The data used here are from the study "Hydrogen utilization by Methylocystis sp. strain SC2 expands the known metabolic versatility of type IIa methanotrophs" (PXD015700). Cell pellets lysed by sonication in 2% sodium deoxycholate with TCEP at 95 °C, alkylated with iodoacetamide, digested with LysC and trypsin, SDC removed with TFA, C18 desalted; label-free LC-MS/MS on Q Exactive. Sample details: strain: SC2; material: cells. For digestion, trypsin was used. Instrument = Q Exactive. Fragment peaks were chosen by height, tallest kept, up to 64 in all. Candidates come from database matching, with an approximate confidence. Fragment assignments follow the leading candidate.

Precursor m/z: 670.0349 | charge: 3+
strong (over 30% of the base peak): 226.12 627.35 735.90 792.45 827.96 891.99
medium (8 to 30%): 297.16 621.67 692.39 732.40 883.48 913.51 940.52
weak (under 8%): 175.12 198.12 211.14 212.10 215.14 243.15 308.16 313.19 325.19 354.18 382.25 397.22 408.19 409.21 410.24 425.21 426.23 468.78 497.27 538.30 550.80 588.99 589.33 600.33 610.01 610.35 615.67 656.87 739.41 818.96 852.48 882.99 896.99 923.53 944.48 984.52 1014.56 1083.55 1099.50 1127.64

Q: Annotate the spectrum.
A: y1 (175.12); y6 (732.40); y8 (944.48); y9++ (550.80); y10++ (600.33); y11++ (656.87); y12++ (692.39); y13++ (735.90); y14++ (792.45); y15++ (827.96); y16++ (891.99); y17++ (940.52); y17+++ (627.35); b3 (226.12); b4 (354.18); b5 (425.21); b6 (538.30); y9-NH3 (1083.55); y15-H2O++ (818.96); y16-H2O++ (882.99); y16-NH3++ (883.48); b5-NH3 (408.19); a3 (198.12); a5 (397.22); internal TL (215.14); internal APQ (297.16); internal QAI (313.19); internal PQAI (410.24); internal PQAIS (497.27)

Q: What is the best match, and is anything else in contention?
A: GAPQAISALVRPDSQTLQR
Probability correct: 99%
Probably mixed in: NPLTPIQLSAER, charge 2, m/z 669.87; its peaks: b2 (212.10); b3 (325.19); y8 (913.51); y9 (1014.56); y10 (1127.64)